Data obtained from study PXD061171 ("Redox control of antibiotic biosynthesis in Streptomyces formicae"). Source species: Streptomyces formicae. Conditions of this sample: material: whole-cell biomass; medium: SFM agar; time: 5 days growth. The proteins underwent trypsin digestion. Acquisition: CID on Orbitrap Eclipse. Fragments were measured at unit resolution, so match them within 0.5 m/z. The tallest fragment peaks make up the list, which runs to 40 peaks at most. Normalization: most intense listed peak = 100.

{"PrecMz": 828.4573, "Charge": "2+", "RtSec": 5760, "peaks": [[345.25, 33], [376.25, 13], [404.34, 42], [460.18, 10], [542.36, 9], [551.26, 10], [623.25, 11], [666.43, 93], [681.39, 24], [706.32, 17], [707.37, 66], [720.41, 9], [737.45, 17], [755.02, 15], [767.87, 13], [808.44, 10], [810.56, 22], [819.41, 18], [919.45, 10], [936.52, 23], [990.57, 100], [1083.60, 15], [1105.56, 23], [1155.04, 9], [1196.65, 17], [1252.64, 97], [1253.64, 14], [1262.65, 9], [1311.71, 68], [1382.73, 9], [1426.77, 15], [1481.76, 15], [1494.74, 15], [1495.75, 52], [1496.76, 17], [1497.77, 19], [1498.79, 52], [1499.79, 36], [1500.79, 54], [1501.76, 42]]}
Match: [+304.2071]-VFDAAQFIDAVR (prob. 99%)
Formula: C70[13C]7H119N17[15N]2O21; Mass error: -0.2 ppm; Cleavages seen: 11 of 11; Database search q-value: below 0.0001; Organism: Streptomyces formicae
Ions assigned: y_3 = 345.25; y_4 = 460.18; y_6 = 720.41; y_8 = 919.45; y_9 = 990.57; y_10 = 1105.56; y_11 = 1252.64; b_1 = 404.34; b_2 = 551.26; b_3 = 666.43; b_4 = 737.45; b_5 = 808.44; b_6 = 936.52; b_7 = 1083.60; b_8 = 1196.65; b_9 = 1311.71; b_10 = 1382.73; b_11 = 1481.76; a_1 = 376.25; precursor-H2O++ = 819.41; y_11 isotope = 1253.64